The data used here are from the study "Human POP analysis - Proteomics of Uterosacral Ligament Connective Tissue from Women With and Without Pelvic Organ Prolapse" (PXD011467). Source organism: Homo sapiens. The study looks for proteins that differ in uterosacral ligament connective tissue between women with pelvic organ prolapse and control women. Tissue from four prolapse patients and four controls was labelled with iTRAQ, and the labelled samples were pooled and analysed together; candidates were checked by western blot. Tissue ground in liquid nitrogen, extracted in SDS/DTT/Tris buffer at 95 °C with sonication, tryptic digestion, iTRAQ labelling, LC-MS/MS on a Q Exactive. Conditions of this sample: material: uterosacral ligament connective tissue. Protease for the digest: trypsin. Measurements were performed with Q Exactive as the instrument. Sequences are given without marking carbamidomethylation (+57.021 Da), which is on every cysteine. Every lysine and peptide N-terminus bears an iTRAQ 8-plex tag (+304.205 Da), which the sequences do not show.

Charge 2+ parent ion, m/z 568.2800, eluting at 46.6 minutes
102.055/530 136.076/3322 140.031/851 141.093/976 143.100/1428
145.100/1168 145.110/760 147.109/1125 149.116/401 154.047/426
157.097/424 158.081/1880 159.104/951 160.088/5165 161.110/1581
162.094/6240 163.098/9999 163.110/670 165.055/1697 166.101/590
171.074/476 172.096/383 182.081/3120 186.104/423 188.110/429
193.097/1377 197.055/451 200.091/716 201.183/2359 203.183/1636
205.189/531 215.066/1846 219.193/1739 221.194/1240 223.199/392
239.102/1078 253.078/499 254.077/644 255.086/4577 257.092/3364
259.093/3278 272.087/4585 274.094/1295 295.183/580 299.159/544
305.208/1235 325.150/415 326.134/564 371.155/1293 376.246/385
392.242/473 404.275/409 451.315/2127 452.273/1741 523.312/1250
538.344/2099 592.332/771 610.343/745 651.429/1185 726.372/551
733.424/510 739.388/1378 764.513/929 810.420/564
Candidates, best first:
1. FASEASGY (fairly high, 85%)
2. anything else (very low, 15%)
PTMs: only the fixed ones
Elemental formula: C44[13C]7H74N11[15N]O17
Bonds covered: 7 of 7
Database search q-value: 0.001
Protein match: Desmin (DES, P17661)
Protein's organism: Homo sapiens
Neutral mass: 1134.545 Da
Specificity: one end was not made by the enzyme
Stretches of unproven order: none
Peak assignments:
102.055/530[immonium E] 136.076/3322[immonium Y] 140.031/851[unassigned] 141.093/976[unassigned] 143.100/1428[unassigned]
145.100/1168[unassigned] 145.110/760[unassigned] 147.109/1125[unassigned] 149.116/401[unassigned] 154.047/426[unassigned]
157.097/424[unassigned] 158.081/1880[unassigned] 159.104/951[unassigned] 160.088/5165[unassigned] 161.110/1581[unassigned]
162.094/6240[unassigned] 163.098/9999[unassigned] 163.110/670[unassigned] 165.055/1697[unassigned] 166.101/590[unassigned]
171.074/476[unassigned] 172.096/383[unassigned] 182.081/3120[y1+] 186.104/423[unassigned] 188.110/429[unassigned]
193.097/1377[unassigned] 197.055/451[unassigned] 200.091/716[unassigned] 201.183/2359[unassigned] 203.183/1636[unassigned]
205.189/531[unassigned] 215.066/1846[unassigned] 219.193/1739[unassigned] 221.194/1240[unassigned] 223.199/392[unassigned]
239.102/1078[y2+] 253.078/499[unassigned] 254.077/644[unassigned] 255.086/4577[unassigned] 257.092/3364[unassigned]
259.093/3278[unassigned] 272.087/4585[unassigned] 274.094/1295[unassigned] 295.183/580[unassigned] 299.159/544[unassigned]
305.208/1235[whole tag] 325.150/415[unassigned] 326.134/564[y3+] 371.155/1293[unassigned] 376.246/385[unassigned]
392.242/473[unassigned] 404.275/409[unassigned] 451.315/2127[unassigned] 452.273/1741[b1+] 523.312/1250[b2+]
538.344/2099[unassigned] 592.332/771[b3-H2O+] 610.343/745[b3+] 651.429/1185[unassigned] 726.372/551[unassigned]
733.424/510[unassigned] 739.388/1378[b4+] 764.513/929[unassigned] 810.420/564[b5+]